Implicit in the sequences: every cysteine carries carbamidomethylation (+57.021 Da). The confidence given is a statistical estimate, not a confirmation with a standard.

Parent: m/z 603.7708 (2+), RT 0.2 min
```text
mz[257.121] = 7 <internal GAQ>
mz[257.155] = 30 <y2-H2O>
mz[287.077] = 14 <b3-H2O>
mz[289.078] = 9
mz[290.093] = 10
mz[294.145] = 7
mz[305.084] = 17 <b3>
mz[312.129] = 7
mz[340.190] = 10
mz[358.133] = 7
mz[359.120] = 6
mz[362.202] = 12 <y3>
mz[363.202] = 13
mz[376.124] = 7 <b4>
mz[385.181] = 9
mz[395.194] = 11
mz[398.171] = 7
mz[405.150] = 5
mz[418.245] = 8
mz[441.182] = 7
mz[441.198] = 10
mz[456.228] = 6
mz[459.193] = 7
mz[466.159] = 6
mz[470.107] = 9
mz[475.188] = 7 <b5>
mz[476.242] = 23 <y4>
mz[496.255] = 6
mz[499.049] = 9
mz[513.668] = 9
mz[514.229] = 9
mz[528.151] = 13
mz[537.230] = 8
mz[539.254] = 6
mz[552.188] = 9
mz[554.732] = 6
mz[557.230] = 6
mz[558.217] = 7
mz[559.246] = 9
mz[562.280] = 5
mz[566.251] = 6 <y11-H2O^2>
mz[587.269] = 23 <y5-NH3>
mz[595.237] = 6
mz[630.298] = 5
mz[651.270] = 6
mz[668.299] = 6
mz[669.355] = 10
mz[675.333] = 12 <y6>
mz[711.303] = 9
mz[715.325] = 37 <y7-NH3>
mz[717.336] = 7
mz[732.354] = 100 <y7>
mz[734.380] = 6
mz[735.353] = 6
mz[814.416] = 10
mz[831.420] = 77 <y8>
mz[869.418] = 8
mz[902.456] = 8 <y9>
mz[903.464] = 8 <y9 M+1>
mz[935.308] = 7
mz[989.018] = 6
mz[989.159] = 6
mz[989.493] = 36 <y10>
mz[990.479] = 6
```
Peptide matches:
  GCSAVGAQNSQK	99%
Mods: only the fixed ones
Formula: C46H79N17O19S
Precursor mass error: -15.6 ppm
Bond coverage: 7 of 11
Observed mass: 1205.527 Da

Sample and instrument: Sample conditions: organism: Macaca fascicularis; material: sperm. Protein digestion was performed with trypsin. The spectra were recorded on timsTOF Pro.